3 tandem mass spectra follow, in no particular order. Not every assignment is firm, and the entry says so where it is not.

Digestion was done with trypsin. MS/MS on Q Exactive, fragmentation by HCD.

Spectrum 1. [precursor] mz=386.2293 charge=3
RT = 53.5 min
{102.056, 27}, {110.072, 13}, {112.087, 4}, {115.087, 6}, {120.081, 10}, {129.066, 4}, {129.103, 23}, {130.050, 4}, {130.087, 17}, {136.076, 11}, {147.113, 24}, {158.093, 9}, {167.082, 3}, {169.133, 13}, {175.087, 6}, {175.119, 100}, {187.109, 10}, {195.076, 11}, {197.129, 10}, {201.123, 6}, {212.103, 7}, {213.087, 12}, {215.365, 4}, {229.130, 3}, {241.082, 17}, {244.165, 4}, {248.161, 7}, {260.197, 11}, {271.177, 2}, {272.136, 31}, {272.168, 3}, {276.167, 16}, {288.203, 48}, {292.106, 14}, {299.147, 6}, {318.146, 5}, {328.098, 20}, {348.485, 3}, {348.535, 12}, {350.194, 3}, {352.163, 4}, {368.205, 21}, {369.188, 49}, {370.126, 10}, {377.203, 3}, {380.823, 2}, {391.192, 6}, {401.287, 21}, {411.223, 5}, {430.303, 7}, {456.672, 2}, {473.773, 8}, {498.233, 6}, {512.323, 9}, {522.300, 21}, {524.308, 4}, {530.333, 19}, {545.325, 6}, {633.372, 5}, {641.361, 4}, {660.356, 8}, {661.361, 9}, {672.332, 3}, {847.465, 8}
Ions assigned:
immonium H: 110.072
y1-H2O+: 129.103
y1-NH3+: 130.087
immonium Y: 136.076
y1+: 147.113
y2+: 248.161
y8+++: 348.535
y3+: 411.223
y7++: 473.773
y8++: 522.300
y4+: 524.308
b5+: 633.372
y5+: 661.361
y6+: 847.465
Possible peptides:
1. IPVK[+58.0055]HLYTK: likely, 75%
Neutral mass: 1155.666 Da

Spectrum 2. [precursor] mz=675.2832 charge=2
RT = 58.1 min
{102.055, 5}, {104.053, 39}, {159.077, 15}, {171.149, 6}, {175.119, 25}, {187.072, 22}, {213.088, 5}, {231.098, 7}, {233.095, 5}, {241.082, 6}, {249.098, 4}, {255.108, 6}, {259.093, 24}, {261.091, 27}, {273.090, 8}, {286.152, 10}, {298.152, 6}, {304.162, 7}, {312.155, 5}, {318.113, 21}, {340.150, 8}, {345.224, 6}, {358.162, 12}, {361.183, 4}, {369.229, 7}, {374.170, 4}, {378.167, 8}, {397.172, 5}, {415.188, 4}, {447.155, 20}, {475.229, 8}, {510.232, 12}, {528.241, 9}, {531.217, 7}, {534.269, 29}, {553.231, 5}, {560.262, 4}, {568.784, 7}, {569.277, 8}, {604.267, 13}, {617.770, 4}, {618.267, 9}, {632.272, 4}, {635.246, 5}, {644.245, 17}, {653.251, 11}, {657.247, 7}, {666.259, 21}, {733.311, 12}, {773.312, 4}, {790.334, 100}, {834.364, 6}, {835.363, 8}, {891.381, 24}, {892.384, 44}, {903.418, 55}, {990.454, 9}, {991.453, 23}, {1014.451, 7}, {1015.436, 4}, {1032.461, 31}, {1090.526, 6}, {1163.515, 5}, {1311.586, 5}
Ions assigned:
immonium E: 102.055
immonium M: 104.053
a2+: 159.077
y1+: 175.119
b2+: 187.072
EE-CO internal: 231.098
ME-CO internal: 233.095
EE-H2O internal: 241.082
EE internal: 259.093
ME internal: 261.091
y2-H2O+: 286.152
y2+: 304.162
b3+: 318.113
y3+: 361.183
b4+: 447.155
y4+: 475.229
y5+: 604.267
y11++: 617.770
y6+: 733.311
y7-NH3+: 773.312
y7+: 790.334
y8+: 903.418
y9-H2O+: 1014.451
y9-NH3+: 1015.436
y9+: 1032.461
Possible peptides:
1. DAMELGEENGER: near certain, 99%
Chemical formula: C52H84N16O24S
Protein: Heterogeneous nuclear ribonucleoprotein U (HNRNPU, A0A8V0XYP5)
Protein positions: 105-116
Neutral mass: 1348.552 Da
Order taken from the database: none

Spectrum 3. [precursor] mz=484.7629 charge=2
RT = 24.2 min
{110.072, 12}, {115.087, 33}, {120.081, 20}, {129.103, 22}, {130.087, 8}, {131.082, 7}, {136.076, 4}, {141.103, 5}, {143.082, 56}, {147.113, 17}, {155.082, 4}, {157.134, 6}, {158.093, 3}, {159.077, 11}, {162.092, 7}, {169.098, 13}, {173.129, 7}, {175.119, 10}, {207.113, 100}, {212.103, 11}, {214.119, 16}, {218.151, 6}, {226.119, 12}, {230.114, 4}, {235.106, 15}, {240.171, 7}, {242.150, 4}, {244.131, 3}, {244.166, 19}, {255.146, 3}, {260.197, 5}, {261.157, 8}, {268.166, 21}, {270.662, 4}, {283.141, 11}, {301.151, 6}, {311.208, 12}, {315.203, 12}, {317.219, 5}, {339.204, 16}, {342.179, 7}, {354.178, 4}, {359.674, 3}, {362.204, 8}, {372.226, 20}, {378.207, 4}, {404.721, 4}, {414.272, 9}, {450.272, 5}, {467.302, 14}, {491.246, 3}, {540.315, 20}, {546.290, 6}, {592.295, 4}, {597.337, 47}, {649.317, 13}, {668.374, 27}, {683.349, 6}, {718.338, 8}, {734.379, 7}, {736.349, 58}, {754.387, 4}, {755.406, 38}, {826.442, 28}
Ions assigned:
a2+: 115.087
y1-H2O+: 129.103
y1-NH3+: 130.087
AS-CO internal: 131.082
PA-CO internal: 141.103
b2+: 143.082
y1+: 147.113
GP internal: 155.082
AS internal: 159.077
PA internal: 169.098
AAS-H2O internal: 212.103
b3+: 214.119
y2+: 218.151
AGP internal: 226.119
AAS internal: 230.114
y6++: 270.662
b4-H2O+: 283.141
b4+: 301.151
y3+: 315.203
b5-H2O+: 354.178
y4+: 372.226
y9++: 378.207
y10-H2O++: 404.721
y6+: 540.315
y7+: 597.337
y8+: 668.374
y9+: 755.406
y10+: 826.442
Possible peptides:
1. AAASAGPAGPAK: near certain, 99%
Chemical formula: C41H69N13O14
Protein: Heterogeneous nuclear ribonucleoprotein U (HNRNPU, A0A8V0XYP5)
Protein positions: 213-224
Neutral mass: 967.511 Da
Order taken from the database: P7-A8